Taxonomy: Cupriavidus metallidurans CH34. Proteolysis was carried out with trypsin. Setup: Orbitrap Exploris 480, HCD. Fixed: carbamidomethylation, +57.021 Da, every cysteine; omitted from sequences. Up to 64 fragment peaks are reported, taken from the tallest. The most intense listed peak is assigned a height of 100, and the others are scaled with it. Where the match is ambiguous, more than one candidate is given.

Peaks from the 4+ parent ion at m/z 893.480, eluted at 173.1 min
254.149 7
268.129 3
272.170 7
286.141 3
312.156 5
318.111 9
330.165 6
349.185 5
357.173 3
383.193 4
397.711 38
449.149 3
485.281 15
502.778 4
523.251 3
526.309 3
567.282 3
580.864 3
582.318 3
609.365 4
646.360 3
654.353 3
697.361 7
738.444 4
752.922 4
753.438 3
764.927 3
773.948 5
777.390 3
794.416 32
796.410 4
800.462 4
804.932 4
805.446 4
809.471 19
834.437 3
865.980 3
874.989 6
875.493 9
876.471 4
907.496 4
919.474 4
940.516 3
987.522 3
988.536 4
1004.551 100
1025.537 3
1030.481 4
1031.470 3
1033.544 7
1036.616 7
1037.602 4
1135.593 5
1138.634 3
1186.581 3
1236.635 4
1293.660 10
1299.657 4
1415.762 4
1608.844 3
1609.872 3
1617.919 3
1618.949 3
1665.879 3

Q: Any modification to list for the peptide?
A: No modification to report.

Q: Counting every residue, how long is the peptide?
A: Length: 36 residues.

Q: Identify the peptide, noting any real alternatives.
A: LDTAGPVLLRPGAITAAMMADVLGTMPLPPDAAAPR
Estimated confidence: very strong, 99%
Other possibilities: none found

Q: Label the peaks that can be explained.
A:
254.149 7 GPV internal
268.129 3 ?
272.170 7 y2+
286.141 3 ADV internal
312.156 5 b3-H2O+
318.111 9 MAD internal
330.165 6 b3+
349.185 5 y7++
357.173 3 ?
383.193 4 b4-H2O+
397.711 38 y8++
449.149 3 MMAD internal
485.281 15 y5+
502.778 4 y10++
523.251 3 PPDAAA internal
526.309 3 ?
567.282 3 ?
580.864 3 ?
582.318 3 ?
609.365 4 ?
646.360 3 ?
654.353 3 b7+
697.361 7 y7+
738.444 4 b15++
752.922 4 ?
753.438 3 ?
764.927 3 ?
773.948 5 b16++
777.390 3 y8-NH3+
794.416 32 y8+
796.410 4 ?
800.462 4 b17-H2O++
804.932 4 ?
805.446 4 ?
809.471 19 b17++
834.437 3 ?
865.980 3 b18-H2O++
874.989 6 b18++
875.493 9 b18++ isotope
876.471 4 ?
907.496 4 y9+
919.474 4 ?
940.516 3 b19++
987.522 3 y10-NH3+
988.536 4 ?
1004.551 100 y10+
1025.537 3 ?
1030.481 4 ?
1031.470 3 ?
1033.544 7 b21++
1036.616 7 b10+
1037.602 4 ?
1135.593 5 y11+
1138.634 3 ?
1186.581 3 ?
1236.635 4 y12+
1293.660 10 y13+
1299.657 4 ?
1415.762 4 ?
1608.844 3 ?
1609.872 3 ?
1617.919 3 b17+
1618.949 3 ?
1665.879 3 ?